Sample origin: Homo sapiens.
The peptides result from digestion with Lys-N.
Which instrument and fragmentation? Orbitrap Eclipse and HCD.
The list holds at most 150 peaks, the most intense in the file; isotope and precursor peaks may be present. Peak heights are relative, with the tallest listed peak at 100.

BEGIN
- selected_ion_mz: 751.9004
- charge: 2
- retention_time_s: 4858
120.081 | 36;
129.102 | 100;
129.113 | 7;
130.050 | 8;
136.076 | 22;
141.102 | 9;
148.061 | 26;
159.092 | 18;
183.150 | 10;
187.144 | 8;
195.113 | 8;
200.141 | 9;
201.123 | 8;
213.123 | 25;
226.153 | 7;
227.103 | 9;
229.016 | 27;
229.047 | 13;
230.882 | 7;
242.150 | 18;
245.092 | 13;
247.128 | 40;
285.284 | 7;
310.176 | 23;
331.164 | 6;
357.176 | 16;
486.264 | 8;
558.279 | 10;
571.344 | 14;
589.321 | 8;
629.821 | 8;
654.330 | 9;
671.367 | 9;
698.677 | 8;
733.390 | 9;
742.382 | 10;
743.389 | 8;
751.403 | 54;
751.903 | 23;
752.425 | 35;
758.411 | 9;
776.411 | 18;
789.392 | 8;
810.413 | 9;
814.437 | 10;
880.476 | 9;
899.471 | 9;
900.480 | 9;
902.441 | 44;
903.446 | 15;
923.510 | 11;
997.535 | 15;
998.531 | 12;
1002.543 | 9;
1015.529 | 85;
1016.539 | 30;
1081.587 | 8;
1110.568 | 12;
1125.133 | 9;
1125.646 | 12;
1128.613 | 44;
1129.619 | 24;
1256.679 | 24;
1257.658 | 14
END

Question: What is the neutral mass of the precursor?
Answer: That works out to 1501.786 Da: (m/z − 1.00728) × 2.

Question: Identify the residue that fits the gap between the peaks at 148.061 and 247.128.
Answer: The spacing comes out at 99.067. That corresponds to valine (V), residue mass 99.068.

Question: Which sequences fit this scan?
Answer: KTEVLSEDLLQVE (0.99)

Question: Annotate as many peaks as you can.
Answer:
148.061	y1
247.128	y2
571.344	b5
902.441	b8
1015.529	b9
1128.613	b10
1256.679	b11
130.050	y1-H2O
357.176	y3-H2O
213.123	b2-NH3
751.903	prec++
903.446	b8 M+1
1016.539	b9 M+1
1129.619	b10 M+1

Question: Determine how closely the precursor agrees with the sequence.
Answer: Calculated m/z: 751.9011; error: -0.9 ppm.

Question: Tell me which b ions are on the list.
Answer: b5, b8, b9, b10 and b11.

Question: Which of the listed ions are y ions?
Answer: y1 and y2.